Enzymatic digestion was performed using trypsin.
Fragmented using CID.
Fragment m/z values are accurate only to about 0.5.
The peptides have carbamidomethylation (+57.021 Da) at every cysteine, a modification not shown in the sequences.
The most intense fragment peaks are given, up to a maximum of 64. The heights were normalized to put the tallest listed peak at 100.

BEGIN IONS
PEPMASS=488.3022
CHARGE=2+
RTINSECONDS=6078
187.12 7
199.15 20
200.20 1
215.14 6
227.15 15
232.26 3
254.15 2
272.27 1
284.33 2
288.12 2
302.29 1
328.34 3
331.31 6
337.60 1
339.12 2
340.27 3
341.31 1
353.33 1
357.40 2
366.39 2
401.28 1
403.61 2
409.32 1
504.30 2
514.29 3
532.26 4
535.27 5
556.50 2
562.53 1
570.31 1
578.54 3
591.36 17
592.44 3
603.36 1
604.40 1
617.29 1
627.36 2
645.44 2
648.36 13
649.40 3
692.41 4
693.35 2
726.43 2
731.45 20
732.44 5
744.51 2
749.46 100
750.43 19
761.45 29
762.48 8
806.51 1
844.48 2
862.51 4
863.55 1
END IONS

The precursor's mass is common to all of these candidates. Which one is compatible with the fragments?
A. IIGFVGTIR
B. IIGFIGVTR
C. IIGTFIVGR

Option C: IIGTFIVGR. Matched b and y fragment ions: 6 for A, 5 for B and 11 for C.

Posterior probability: 0.99
What each peak is: 232.26 y2 +GR; 331.31 y3 +V; 591.36 y5 +FI; 692.41 y6 +T; 749.46 y7 +G; 862.51 y8 +I; 227.15 b2 +II; 284.33 b3 +G; 532.26 b5 +TF; 744.51 b7 +IV; 215.14 y2-NH3; 731.45 y7-H2O; 844.48 y8-H2O; 514.29 b5-H2O; 199.15 a2; 592.44 y5 13C; 693.35 y6 13C; 750.43 y7 13C; 863.55 y8 13C